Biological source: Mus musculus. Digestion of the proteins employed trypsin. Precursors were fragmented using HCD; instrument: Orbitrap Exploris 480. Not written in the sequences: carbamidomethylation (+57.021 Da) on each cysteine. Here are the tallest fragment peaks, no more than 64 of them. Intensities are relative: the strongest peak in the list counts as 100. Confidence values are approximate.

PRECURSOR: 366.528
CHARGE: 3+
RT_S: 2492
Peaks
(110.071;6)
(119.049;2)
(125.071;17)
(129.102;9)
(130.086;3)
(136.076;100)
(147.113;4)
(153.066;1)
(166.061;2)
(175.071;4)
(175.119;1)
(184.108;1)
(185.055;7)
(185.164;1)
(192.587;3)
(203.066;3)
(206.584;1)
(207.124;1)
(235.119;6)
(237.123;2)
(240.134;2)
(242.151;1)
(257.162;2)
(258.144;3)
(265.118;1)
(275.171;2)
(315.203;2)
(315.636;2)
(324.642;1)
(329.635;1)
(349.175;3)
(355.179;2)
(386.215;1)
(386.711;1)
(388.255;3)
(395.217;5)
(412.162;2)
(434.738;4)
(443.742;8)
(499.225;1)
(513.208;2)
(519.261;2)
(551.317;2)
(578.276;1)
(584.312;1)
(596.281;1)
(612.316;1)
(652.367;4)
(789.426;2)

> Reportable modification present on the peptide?
No, none.

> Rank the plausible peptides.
{"NPPHTYIQK": 0.99}

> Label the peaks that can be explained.
110.071	H immonium
129.102	y(1)-H2O+
130.086	y(1)-NH3+
136.076	Y immonium
147.113	y(1)+
184.108	a(2)+
207.124	int PH-CO
235.119	int PH
237.123	int TY-CO
242.151	int IQ
257.162	y(2)-H2O+
258.144	y(2)-NH3+
265.118	int TY
275.171	y(2)+
386.215	y(6)-H2O++
388.255	y(3)+
395.217	y(6)++
434.738	y(7)-H2O++
443.742	y(7)++
551.317	y(4)+
596.281	int PPHTY
612.316	int PHTYI
652.367	y(5)+
789.426	y(6)+

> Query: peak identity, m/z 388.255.
m/z 388.255 is assigned as y(3)+, that is, the last 3 residues (IQK), charge 1+.

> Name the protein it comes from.
Formin-like protein 2 (Fmnl2, A2APV2), residues 74 to 82 (other genes whose proteins hold it: 1).

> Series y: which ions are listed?
y1, y2, y3, y4, y5, y6 and y7.

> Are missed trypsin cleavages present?
No missed cleavages.